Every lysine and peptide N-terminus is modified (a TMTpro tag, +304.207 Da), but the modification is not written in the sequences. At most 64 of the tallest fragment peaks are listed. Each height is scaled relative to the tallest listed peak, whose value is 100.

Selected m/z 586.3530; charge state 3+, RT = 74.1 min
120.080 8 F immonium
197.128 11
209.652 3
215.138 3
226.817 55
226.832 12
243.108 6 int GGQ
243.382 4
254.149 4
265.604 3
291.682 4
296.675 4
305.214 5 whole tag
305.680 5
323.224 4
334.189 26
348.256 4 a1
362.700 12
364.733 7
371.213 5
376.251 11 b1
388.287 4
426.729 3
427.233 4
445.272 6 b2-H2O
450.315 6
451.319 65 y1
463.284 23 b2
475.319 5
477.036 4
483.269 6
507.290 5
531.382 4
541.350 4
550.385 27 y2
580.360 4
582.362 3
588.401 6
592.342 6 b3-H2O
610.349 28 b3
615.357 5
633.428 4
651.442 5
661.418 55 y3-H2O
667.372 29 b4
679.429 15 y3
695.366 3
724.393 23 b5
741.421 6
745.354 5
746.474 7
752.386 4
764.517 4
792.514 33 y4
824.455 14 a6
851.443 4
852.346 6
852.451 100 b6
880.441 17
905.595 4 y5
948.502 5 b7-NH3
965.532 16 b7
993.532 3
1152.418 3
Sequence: ASFGGQIIT[+27.9949]VK, probability 90%
Mods: formylation on T9; Cleavages seen: 10 of 10; Observed mass: 1756.037 Da; Residues whose order the peaks leave open: none

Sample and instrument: The peptides come from proteins digested with trypsin. Source instrument: Orbitrap Fusion Lumos.